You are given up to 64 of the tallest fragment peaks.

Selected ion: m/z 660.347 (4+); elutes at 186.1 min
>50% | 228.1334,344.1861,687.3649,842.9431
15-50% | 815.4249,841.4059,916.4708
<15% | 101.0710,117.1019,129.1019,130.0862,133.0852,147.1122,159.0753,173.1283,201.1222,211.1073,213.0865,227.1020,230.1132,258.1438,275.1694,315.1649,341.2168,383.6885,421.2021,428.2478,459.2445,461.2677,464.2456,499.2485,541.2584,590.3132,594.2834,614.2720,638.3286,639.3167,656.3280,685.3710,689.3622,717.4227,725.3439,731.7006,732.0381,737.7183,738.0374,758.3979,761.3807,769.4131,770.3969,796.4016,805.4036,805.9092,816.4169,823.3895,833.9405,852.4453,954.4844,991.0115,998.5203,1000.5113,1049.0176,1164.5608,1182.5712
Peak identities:
147.1122 y1
275.1694 y2
461.2677 y4
590.3132 y5
687.3649 y6
344.1861 y6^2
758.3979 y7
815.4249 y8
916.4708 y9
842.9431 y16^2
737.7183 y22^3
228.1334 b2
341.2168 b3
428.2478 b4
841.4059 b9
954.4844 b10
805.4036 b16^2
129.1019 y1-H2O
130.0862 y1-NH3
258.1438 y2-NH3
833.9405 y16-H2O^2
991.0115 y20-H2O^2
1049.0176 y21-NH3^2
211.1073 b2-NH3
823.3895 b9-H2O
796.4016 b16-H2O^2
159.0753 int TG
173.1283 int IS-CO
201.1222 int IS
213.0865 int PD
227.1020 int PE
230.1132 int TGA
315.1649 int SVQ
541.2584 int PESVQ
101.0710 Imm-Q
805.9092 b16^2 iso1
Best hit: VQISPDSGGLPERSVSLTGAPESVQK, probability 99%
Modified residues: none; Intensity explained: 79%; Protein: Far upstream element-binding protein 2 (KHSRP, Q92945); Stretches of unproven order: V1-Q2, P5-G9, P11-S16, S23-V24

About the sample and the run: The sample originates from Homo sapiens. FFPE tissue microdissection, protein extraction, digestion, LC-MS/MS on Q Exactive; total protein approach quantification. Sample details: material: colorectal tissue, microdissected cells (FFPE); clinical group: normal mucosa. Digested with trypsin. Fragment ions were generated by HCD.